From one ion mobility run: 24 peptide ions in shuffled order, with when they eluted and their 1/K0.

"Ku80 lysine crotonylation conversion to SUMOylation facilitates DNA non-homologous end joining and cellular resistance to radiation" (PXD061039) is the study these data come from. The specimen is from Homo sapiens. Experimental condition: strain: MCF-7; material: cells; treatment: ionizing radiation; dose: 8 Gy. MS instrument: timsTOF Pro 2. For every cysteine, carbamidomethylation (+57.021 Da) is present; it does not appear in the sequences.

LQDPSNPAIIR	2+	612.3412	22.2	0.906
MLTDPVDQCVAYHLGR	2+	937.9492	43.3	1.142
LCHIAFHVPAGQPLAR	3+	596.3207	32.3	0.856
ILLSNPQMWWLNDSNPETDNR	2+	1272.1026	75.0	1.300
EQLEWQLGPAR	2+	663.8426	39.7	0.945
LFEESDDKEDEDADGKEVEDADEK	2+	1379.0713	17.3	1.290
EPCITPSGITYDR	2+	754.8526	32.4	1.011
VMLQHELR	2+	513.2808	9.0	0.891
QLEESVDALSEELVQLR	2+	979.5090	87.9	1.258
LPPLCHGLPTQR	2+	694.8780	22.2	1.001
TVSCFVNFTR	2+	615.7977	35.0	0.930
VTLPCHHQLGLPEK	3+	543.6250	19.6	0.924
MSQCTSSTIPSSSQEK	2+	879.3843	7.7	1.089
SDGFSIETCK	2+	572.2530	17.8	0.889
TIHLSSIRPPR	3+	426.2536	14.0	0.803
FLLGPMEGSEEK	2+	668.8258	40.0	0.962
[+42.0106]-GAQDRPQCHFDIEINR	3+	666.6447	30.1	0.902
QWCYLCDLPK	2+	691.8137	48.3	0.990
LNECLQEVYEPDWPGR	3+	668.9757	52.4	0.908
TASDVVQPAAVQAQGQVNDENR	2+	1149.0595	22.8	1.226
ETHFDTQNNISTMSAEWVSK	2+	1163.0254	43.2	1.254
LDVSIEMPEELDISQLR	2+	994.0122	77.2	1.188
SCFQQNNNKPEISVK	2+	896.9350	11.3	1.104
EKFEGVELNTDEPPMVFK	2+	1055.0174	54.5	1.225